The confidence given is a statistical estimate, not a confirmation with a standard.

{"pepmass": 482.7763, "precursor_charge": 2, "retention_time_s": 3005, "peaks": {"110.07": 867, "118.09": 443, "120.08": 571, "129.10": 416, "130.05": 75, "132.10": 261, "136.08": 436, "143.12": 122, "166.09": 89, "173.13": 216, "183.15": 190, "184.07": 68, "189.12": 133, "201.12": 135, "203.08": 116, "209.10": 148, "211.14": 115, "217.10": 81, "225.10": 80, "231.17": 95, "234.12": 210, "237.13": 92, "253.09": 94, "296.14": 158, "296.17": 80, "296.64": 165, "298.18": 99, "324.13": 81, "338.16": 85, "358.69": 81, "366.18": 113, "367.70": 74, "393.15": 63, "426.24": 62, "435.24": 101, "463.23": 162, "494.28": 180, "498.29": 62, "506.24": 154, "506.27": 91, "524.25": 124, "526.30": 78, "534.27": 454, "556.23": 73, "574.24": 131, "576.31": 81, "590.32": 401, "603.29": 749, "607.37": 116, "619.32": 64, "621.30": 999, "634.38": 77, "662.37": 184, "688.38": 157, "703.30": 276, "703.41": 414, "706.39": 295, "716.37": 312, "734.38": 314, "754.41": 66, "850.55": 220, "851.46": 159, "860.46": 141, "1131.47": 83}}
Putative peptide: LPLDHASLV (very strong, 99%)
Molecular formula: C44H73N11O13 | Monoisotopic mass: 963.5389 Da | Precursor error: -0.9 ppm | Share of listed intensity explained: 41% | Species: Homo sapiens | Order not shown by the fragments: L3-D4, A6-S7
Interpreted peaks: 118.09 is y1; 231.17 is y2; 526.30 is y5; 754.41 is y7; 851.46 is y8; 426.24 is y8++; 211.14 is b2; 576.31 is b5; 734.38 is b7; 367.70 is b7++; 716.37 is b7-H2O; 358.69 is b7-H2O++; 183.15 is a2; 706.39 is a7; 296.14 is internal HAS; 324.13 is internal DHA; 366.18 is internal LDH; 463.23 is internal PLDH; 534.27 is internal PLDHA; 621.30 is internal PLDHAS; 110.07 is immonium H

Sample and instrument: The sample under study is from Homo sapiens. Recorded for this sample: material: lung tumor tissue; clinical group: non-small cell lung carcinoma; extract: MHC class I immunoprecipitation (W6/32), eluted peptides. Digestion enzyme: none used. Mass spectrometer: orbitrap.